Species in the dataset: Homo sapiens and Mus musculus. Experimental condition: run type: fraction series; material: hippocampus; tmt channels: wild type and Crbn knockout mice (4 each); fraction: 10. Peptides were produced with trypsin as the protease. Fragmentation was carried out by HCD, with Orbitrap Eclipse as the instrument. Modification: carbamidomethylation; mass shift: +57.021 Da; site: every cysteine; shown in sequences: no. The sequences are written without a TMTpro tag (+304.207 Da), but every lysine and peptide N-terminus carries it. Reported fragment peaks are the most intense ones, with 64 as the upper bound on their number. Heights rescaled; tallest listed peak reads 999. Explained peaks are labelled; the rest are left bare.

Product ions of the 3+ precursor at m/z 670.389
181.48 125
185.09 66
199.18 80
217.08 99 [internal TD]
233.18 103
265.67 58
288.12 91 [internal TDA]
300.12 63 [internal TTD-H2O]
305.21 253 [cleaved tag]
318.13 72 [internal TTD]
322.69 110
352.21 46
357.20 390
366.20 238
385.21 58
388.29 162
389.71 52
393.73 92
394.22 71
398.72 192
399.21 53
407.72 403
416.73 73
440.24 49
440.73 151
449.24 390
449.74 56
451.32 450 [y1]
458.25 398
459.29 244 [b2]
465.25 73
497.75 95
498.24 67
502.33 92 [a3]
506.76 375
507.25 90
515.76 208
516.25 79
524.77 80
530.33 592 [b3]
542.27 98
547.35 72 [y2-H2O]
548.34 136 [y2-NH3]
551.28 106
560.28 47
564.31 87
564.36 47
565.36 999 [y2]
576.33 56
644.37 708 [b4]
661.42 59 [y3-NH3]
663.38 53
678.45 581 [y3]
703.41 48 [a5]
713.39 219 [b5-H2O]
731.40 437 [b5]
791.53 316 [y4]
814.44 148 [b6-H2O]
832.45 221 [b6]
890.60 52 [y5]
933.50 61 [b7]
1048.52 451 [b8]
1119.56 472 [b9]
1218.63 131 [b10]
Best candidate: PGANSTTDAVLLNK
Est. probability: 99%
Formula: C75[13C]14H151N19[15N]4O28; Theoretical neutral mass: 2008.1450 Da; Intensity explained: 59%; Backbone bonds with an ion: 12 of 13; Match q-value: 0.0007; Observed mass: 2008.145 Da; Stretches of unproven order: P1-G2